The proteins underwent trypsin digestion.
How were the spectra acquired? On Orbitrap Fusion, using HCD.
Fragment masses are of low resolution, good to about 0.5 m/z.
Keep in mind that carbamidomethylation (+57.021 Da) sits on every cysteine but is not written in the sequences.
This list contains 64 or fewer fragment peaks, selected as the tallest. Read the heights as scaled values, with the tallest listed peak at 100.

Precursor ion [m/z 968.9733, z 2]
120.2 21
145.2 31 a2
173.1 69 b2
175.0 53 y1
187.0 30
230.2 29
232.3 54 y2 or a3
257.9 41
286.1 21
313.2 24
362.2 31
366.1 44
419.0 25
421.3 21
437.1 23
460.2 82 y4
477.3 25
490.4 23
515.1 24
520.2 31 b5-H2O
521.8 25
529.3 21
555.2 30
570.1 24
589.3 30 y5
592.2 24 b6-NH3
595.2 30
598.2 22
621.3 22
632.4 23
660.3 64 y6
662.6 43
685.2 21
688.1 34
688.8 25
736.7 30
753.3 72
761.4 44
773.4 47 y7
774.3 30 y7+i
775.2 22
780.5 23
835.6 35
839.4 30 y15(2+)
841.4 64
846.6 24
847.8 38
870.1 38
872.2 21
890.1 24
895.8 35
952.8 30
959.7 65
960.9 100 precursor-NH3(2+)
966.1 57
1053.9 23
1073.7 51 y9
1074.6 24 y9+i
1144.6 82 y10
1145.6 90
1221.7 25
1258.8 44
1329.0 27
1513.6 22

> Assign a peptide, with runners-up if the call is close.
TASYDAAIANWLAEVEGR, very high, 99%

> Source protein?
Bifunctional purine biosynthesis protein PurH (purH, B7KPP2), residues 185 to 202.

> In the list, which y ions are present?
y1, y4, y5, y6, y7, y9, y10 and y15.

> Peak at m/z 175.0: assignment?
mz=175.0; ion=y1; description=the last residue (R), charge 1+